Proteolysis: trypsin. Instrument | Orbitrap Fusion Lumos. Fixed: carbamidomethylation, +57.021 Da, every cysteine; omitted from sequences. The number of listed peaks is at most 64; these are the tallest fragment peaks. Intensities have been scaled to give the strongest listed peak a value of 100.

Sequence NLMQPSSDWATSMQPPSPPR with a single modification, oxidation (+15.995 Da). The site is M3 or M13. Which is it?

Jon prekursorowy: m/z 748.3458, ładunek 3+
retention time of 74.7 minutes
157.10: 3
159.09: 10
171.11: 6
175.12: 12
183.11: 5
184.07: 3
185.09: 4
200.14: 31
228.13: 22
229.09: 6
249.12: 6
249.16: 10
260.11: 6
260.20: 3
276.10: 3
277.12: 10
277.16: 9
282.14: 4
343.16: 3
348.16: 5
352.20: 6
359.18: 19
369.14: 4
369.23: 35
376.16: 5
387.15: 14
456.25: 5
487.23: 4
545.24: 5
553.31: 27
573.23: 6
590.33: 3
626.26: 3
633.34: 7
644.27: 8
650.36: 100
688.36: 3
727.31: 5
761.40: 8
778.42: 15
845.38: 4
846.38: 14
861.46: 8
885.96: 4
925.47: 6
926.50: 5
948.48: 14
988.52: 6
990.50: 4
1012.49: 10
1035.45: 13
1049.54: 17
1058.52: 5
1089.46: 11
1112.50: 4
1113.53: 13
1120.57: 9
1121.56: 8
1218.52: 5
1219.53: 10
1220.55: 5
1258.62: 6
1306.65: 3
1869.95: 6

M13 is the site: NLMQPSSDWATSM[Oxidation]QPPSPPR. A modification at M13 accounts for b3 at 359.18, y9 at 1012.49 and y10 at 1113.53, whereas one at M3 does not.

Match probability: 99%
Identified fragments:
mz,ion
157.10,internal PS-CO
159.09,Imm-W
175.12,y1
185.09,internal PS
200.14,a2
228.13,b2
260.11,internal MQ
276.10,internal M[Oxidation]Q
277.16,y5++
282.14,internal PPS
352.20,y3-NH3
359.18,b3
369.23,y3
387.15,internal PSSD
456.25,y4
487.23,b4
553.31,y5
573.23,internal PSSDW
633.34,y6-NH3
644.27,internal PSSDWA
650.36,y6
761.40,y7-NH3
778.42,y7
861.46,y8-CH4SO
1012.49,y9
1049.54,y10-CH4SO
1113.53,y10
1120.57,y11-CH4SO
1306.65,y12-CH4SO